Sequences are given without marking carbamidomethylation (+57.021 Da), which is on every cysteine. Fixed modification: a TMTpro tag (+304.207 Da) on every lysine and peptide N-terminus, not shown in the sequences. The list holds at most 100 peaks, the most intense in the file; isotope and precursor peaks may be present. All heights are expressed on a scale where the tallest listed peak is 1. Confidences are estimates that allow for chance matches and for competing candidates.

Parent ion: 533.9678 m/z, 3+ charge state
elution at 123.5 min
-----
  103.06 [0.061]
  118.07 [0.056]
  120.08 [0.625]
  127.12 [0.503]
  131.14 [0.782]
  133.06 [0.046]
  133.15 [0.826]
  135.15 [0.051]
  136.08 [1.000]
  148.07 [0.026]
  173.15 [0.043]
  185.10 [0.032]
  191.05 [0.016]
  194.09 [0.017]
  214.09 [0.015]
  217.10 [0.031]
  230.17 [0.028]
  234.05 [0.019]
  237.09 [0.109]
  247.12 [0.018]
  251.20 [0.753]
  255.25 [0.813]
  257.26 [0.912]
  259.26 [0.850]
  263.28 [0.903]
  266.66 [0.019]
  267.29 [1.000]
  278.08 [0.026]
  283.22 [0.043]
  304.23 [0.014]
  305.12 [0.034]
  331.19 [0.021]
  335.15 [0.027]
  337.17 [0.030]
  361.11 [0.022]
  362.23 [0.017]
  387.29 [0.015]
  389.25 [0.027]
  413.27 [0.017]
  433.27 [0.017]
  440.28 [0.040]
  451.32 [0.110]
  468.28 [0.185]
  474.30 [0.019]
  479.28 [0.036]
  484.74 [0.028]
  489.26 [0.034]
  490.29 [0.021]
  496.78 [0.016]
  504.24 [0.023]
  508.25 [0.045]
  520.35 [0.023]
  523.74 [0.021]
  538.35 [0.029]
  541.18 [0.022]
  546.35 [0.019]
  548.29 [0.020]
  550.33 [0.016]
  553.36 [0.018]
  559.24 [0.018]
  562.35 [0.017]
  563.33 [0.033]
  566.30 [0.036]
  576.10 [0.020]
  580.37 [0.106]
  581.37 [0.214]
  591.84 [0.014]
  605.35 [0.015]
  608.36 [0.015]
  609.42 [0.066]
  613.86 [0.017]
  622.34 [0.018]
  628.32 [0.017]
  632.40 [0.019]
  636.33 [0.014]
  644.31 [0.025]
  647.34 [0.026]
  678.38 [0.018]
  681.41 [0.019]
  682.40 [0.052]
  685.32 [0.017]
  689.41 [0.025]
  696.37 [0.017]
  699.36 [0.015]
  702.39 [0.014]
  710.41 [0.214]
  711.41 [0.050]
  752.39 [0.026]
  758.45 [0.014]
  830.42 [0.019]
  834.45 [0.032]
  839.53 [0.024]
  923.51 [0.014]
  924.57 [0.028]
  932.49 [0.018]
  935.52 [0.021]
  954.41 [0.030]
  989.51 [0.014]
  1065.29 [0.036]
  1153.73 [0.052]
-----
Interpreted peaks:
120.08: imm(F)
127.12: tag reporter
131.14: tag reporter
133.15: tag reporter
135.15: tag reporter
136.08: imm(Y)
440.28: a(1)
451.32: y(1)
468.28: b(1)
553.36: a(2)
562.35: y(2)-18
563.33: y(2)-17
580.37: y(2)
581.37: b(2)
682.40: a(3)
710.41: b(3)
711.41: b(3) iso1
Hits:
- YLEYFEK, probability 95%
Formula: C65[13C]14H116N10[15N]4O20; Calculated monoisotopic mass: 1598.8841 Da; Mass error: -1.6 ppm; Matched intensity: 40%; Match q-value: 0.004; Species: Cricetulus griseus; Neutral mass: 1598.882 Da

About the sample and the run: organism=Cricetulus griseus. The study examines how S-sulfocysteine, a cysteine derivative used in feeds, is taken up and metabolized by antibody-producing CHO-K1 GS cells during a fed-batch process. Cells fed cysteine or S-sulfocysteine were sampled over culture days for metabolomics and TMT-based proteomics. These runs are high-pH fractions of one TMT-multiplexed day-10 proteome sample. Sample conditions: run type: fraction series; strain: CHO-K1 GS; material: cells; extract: tryptic peptides, high pH reversed-phase fraction; fraction: fraction 3. The enzyme used for digestion was trypsin. The mass spectrometer used for acquisition was timsTOF Pro.